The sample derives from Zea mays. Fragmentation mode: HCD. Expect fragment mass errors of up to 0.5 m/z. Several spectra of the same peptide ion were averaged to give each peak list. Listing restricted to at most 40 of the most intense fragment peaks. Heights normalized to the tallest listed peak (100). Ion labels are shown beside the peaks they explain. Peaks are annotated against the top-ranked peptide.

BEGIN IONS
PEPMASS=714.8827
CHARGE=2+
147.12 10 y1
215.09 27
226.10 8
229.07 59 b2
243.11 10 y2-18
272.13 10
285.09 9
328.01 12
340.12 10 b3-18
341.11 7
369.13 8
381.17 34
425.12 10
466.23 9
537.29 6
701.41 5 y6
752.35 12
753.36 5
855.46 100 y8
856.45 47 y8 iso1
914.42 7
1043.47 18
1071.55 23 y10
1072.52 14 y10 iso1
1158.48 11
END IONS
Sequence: DLESEPGLLITNK [high]
Modifications: none
Monoisotopic mass: 1427.7508 Da
Residues whose order the peaks leave open: D1-L2, S4-E5, P6-G7, L8-N12